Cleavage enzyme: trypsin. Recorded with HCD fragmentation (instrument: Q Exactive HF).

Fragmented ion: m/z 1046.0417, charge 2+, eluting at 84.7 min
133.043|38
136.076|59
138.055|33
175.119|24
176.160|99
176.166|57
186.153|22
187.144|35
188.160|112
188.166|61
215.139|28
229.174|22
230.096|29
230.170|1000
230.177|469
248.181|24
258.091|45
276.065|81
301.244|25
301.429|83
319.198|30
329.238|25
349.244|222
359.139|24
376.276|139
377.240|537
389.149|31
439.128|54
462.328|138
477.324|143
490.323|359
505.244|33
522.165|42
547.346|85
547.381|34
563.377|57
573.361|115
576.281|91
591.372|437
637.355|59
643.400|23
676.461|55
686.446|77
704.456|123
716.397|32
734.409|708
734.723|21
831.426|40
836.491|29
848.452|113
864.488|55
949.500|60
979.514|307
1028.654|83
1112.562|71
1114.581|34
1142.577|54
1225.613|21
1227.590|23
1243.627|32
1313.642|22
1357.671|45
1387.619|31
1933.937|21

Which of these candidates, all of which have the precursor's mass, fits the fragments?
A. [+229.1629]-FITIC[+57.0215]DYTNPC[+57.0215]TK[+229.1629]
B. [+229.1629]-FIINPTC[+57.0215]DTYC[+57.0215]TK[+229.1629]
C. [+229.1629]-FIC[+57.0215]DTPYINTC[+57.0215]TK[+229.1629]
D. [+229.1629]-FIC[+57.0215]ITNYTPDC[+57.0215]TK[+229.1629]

Candidate A, [+229.1629]-FITIC[+57.0215]DYTNPC[+57.0215]TK[+229.1629]. The number of matched b and y ions is 18 for A, 5 for B, 5 for C and 7 for D.

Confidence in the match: confident
Fragment assignments: 133.043 immonium C(cam), 136.076 immonium Y, 187.144 int. IT-CO, 215.139 int. IT, 230.096 int. PC[+57.0215]-CO, 230.170 whole tag, 258.091 int. PC[+57.0215], 276.065 int. C[+57.0215]D, 349.244 a1, 359.139 int. PC[+57.0215]T, 376.276 y1, 377.240 b1, 389.149 int. IC[+57.0215]D, 439.128 int. C[+57.0215]DY, 462.328 a2, 477.324 y2, 490.323 b2, 563.377 a3, 573.361 b3-H2O, 591.372 b3, 637.355 y3, 676.461 a4, 686.446 b4-H2O, 704.456 b4, 716.397 y4-H2O, 734.409 y4, 831.426 y5-NH3, 836.491 a5, 848.452 y5, 864.488 b5, 949.500 y6, 979.514 b6, 1112.562 y7, 1114.581 a7, 1142.577 b7, 1225.613 b8-H2O, 1227.590 y8, 1243.627 b8, 1357.671 b9, 1387.619 y9